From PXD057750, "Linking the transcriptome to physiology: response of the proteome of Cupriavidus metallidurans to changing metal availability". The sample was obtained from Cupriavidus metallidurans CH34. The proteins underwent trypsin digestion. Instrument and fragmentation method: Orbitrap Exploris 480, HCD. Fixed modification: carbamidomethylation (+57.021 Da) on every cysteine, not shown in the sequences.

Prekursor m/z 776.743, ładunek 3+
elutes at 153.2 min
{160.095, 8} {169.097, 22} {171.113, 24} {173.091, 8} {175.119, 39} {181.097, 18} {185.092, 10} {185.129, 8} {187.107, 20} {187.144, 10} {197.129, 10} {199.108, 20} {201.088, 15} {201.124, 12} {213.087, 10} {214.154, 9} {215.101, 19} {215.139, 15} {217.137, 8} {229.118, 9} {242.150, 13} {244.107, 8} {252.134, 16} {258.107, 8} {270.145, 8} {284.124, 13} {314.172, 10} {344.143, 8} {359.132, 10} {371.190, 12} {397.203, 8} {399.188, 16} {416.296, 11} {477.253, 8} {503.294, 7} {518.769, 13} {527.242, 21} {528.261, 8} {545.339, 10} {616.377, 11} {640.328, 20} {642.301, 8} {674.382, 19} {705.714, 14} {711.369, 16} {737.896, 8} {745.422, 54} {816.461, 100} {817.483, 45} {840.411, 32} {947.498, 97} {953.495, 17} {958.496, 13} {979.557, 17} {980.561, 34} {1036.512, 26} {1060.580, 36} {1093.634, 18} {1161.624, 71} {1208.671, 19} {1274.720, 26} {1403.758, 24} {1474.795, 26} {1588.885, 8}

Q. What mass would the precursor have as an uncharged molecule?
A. The calculation (m/z − 1.00728) × 3 returns 2327.207 Da.

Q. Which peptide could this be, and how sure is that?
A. VDPTAEQLAEITIMAAEELKR (confident)

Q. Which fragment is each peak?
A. y1 at 175.119, y3 at 416.296, y4 at 545.339, y5 at 674.382, y6 at 745.422, y7 at 816.461, y8 at 947.498, y9 at 1060.580, y10 at 1161.624, y11 at 1274.720, y12 at 1403.758, y13 at 1474.795, y13 2+ at 737.896, y17 2+ at 958.496, b2 at 215.101, b10-H2O at 1036.512, a2 at 187.107, internal PT-CO at 171.113, internal TA at 173.091, internal PT-H2O at 181.097, internal DP-CO at 185.092, internal LA at 185.129, internal IT-CO at 187.144, internal IT-H2O at 197.129, internal PT at 199.108, internal AE at 201.088, internal DP at 213.087, internal QL-CO at 214.154, internal IT at 215.139, internal QL at 242.150, internal PTA-H2O at 252.134, internal EQ at 258.107, internal PTA at 270.145, internal LAE at 314.172, internal EQL at 371.190, internal PTAE at 399.188, internal PTAEQ at 527.242, internal PTAEQL at 640.328

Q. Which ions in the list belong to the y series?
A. y1, y3, y4, y5, y6, y7, y8, y9, y10, y11, y12, y13 and y17.

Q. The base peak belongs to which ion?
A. At m/z 816.461: y7, corresponding to the last 7 residues (AAEELKR), charge 1+.

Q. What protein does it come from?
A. Fused malic enzyme oxidoreductase phosphotransacetylase (maeB1, Q1LIV8), residues 705 to 725.

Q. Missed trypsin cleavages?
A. 1, after K20.